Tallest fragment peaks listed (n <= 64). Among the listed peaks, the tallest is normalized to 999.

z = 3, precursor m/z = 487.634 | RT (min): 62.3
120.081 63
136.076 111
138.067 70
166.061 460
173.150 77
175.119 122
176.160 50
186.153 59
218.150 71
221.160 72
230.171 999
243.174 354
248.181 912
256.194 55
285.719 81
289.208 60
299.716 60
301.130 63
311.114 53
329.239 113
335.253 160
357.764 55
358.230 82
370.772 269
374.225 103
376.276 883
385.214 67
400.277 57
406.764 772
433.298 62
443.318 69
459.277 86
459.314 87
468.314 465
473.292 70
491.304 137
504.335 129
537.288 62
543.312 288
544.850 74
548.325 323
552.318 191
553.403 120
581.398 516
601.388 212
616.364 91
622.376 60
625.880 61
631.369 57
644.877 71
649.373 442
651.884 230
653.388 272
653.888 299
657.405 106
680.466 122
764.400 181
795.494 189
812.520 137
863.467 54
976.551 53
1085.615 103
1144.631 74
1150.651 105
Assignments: 230.171: whole tag | 243.174: b2++ | 299.716: b3++ | 329.239: b1 | 376.276: y1 | 406.764: b5++ | 468.314: b2-NH3 | 473.292: y2-H2O | 491.304: y2 | 543.312: b8++ | 548.325: y3 | 581.398: b3-NH3 | 631.369: y4-H2O | 649.373: y4 | 680.466: b4-NH3 | 764.400: y5 | 795.494: b5-NH3 | 812.520: b5 | 863.467: y6 | 976.551: y7 | 1085.615: b8
Shortlist:
1. [TMT6plex]-VRLVDTGDK[TMT6plex], probability 99%
PTMs: a TMT 6/10/11-plex tag on the N-terminus and a TMT 6/10/11-plex tag on K9; Molecular formula: C58[13C]8H115N15[15N]2O19; Theoretical neutral mass: 1459.8764 Da; Matched intensity: 53%; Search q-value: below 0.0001; Residues the ladder does not order: none

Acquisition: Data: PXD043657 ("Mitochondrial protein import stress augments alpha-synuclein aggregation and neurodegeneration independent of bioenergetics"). Source species: Mus musculus. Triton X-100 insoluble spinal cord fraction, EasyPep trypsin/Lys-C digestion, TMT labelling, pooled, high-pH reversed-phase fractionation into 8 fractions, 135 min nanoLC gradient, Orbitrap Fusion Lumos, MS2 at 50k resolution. The sample: material: spinal cord, Triton X-100 insoluble fraction; extract: 0.5% Triton X-100 insoluble fraction. Proteolytic enzyme: trypsin. The spectra were recorded on Orbitrap Fusion Lumos.